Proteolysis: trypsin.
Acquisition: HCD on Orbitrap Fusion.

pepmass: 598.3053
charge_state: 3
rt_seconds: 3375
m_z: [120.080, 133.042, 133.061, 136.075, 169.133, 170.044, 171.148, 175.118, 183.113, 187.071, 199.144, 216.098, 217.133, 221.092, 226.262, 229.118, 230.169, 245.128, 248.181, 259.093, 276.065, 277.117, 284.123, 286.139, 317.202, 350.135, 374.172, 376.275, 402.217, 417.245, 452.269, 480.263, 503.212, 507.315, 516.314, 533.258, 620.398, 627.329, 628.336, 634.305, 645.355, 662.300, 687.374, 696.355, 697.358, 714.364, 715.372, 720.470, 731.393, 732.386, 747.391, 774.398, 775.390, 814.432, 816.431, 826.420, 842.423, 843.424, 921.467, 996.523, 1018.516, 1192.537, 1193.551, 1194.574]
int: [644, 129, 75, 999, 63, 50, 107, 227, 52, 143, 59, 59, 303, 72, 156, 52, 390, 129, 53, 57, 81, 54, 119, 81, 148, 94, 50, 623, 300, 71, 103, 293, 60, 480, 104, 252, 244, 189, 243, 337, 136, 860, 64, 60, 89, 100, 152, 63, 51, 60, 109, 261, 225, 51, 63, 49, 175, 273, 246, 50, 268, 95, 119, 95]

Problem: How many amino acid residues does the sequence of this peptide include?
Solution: It has 13 residues.

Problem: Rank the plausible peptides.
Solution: [+229.1629]-GDMEIPFEEVLER (99%)

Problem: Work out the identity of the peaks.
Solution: 175.118 y1, 417.245 y3, 516.314 y4, 645.355 y5, 774.398 y6, 921.467 y7, 1018.516 y8, 402.217 b2, 533.258 b3, 662.300 b4, 775.390 b5, 628.336 y5-17, 634.305 a4, 747.391 a5, 374.172 MEI internal, 503.212 PFEE internal, 120.080 imm(F), 230.169 cleaved tag

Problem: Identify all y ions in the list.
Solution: y1, y3, y4, y5, y6, y7 and y8.

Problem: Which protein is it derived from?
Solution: Wolframin (WFS1, O76024), residues 82 to 94.

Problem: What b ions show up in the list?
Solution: b2, b3, b4 and b5.